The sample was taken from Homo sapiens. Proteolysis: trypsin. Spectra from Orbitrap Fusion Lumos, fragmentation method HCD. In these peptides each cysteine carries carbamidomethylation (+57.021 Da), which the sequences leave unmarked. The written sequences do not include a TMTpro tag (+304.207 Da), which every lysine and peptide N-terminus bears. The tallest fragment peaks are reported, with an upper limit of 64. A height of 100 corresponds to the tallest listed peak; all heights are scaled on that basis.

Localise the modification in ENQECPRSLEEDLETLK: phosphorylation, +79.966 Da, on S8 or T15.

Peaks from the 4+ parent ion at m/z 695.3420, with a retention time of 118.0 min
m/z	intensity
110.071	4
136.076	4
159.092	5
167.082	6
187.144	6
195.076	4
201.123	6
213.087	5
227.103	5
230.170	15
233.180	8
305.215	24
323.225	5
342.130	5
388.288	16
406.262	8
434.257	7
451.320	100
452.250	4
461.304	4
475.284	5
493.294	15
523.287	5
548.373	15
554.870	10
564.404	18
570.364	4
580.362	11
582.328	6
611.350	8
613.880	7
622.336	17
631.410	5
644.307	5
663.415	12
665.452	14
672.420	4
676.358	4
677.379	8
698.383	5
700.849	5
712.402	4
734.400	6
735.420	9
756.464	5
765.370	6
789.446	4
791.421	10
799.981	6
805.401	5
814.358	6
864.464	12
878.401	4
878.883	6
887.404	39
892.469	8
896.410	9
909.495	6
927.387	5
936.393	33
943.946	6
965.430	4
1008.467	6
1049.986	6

Modification at S8 explains y3 at 665.452, b10 2+ at 814.358 and b12 2+ at 936.393; modification at T15 does not. ENQECPRS(+79.97)LEEDLETLK, with S8 as the site.

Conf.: very strong
Labelled peaks: {"451.320": "y1", "564.404": "y2", "665.452": "y3", "434.257": "b1", "676.358": "b3", "805.401": "b4", "965.430": "b5", "814.358": "b10 2+", "878.883": "b11 2+", "936.393": "b12 2+", "644.307": "b8-H3PO4 2+", "700.849": "b9-H3PO4 2+", "765.370": "b10-H3PO4 2+", "887.404": "b12-H3PO4 2+", "927.387": "b12-H2O 2+", "943.946": "b13-H3PO4 2+", "1008.467": "b14-H3PO4 2+", "406.262": "a1", "305.215": "cleaved tag"}